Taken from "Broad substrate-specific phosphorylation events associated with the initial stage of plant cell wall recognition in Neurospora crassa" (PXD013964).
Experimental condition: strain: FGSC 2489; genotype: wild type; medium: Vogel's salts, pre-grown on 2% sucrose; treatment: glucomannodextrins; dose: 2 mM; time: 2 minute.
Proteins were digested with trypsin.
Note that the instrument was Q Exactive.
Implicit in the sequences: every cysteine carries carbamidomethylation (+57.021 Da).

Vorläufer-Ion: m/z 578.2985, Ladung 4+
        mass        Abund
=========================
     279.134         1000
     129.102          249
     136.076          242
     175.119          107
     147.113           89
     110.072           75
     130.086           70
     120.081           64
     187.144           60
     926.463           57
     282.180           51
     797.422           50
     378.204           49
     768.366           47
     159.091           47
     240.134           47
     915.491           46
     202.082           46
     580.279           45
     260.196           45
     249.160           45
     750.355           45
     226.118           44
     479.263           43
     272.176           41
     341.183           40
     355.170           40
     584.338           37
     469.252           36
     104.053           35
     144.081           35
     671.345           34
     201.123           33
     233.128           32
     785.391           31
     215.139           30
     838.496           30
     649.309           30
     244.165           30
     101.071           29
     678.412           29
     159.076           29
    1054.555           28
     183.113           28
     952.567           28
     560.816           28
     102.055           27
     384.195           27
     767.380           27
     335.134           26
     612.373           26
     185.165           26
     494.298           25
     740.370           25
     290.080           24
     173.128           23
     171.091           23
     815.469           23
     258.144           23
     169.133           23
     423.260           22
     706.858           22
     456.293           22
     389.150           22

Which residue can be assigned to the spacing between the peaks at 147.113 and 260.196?
Difference 113.083, in line with leucine or isoleucine (L/I) (residue mass 113.084).

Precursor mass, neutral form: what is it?
Evaluating 4 × (m/z − 1.00728) gives 2309.165 Da.

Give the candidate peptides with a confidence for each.
1. QSRPQSTIASAEKETAMAYIK | almost certain

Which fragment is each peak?
y_1-H2O 129.102, imm. Y 136.076, y_1 147.113, y_1-NH3 130.086, y_8 926.463, y_7 797.422, b_7-NH3 768.366, b_5-NH3 580.279, y_2 260.196, b_3-NH3 355.170, b_4 469.252, imm. M 104.053, y_12^2 671.345, b_7 785.391, a_1 101.071, y_9 1054.555, imm. E 102.055, b_7-H2O^2 384.195, b_7-H2O 767.380, y_4 494.298, y_3 423.260, y_13^2 706.858

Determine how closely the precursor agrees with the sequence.
The calculated m/z is 578.2994, so the error is -1.6 ppm.

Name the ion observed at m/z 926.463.
The signal at m/z 926.463 corresponds to y_8, namely the last 8 residues (ETAMAYIK), charge 1+.

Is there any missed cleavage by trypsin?
The missed-cleavage count is 1, with no cut after K13.